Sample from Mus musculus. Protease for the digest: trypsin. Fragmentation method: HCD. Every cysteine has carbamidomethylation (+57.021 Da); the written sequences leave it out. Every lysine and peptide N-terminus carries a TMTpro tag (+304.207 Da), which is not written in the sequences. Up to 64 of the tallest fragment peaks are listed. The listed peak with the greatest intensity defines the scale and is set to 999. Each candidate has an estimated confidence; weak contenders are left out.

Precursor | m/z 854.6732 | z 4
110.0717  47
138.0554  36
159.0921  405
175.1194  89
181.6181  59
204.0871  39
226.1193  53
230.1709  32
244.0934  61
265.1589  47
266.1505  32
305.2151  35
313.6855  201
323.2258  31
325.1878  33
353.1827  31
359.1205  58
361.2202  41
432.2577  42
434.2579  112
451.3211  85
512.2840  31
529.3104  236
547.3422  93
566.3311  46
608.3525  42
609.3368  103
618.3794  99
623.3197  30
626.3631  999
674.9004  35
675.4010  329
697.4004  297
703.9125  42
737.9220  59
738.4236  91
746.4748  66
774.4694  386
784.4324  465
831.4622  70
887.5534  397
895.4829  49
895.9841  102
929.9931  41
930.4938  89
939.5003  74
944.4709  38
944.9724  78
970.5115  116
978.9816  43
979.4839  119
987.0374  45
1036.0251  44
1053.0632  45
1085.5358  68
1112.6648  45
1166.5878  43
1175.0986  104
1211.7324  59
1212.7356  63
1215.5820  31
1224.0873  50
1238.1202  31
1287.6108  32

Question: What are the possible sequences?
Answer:
- ELAGVLPQVHGS[+79.9663]WESLNEDWSAPPASVR | near certain, 98%

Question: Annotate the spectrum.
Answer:
175.1194 y_1 +R
361.2202 y_3 +SV
432.2577 y_4 +A
529.3104 y_5 +P
265.1589 y_5^2+
626.3631 y_6 +P
313.6855 y_6^2+
697.4004 y_7 +A
784.4324 y_8 +S
970.5115 y_9 +W
1085.5358 y_10 +D
434.2579 b_1 +E
547.3422 b_2 +L
618.3794 b_3 +A
675.4010 b_4 +G
774.4694 b_5 +V
887.5534 b_6 +L
1112.6648 b_8 +PQ
1211.7324 b_9 +V
674.9004 b_10^2+ +H
944.4709 b_14^2+
512.2840 y_5-NH3
608.3525 y_6-H2O
609.3368 y_6-NH3
737.9220 b_12-H3PO4^2+
895.4829 b_14-H3PO4^2+
978.9816 b_15-H2O^2+
1036.0251 b_16-NH3^2+
746.4748 a_5
226.1193 internal-PQ
244.0934 internal-NE
266.1505 internal-APP
325.1878 internal-PQV
353.1827 internal-SAPP
359.1205 internal-NED
110.0717 imm(H)
159.0921 imm(W)
305.2151 tag ion
738.4236 b_12-H3PO4^2+ iso1
895.9841 b_14-H3PO4^2+ iso1
944.9724 b_14^2+ iso1
1212.7356 b_9 iso1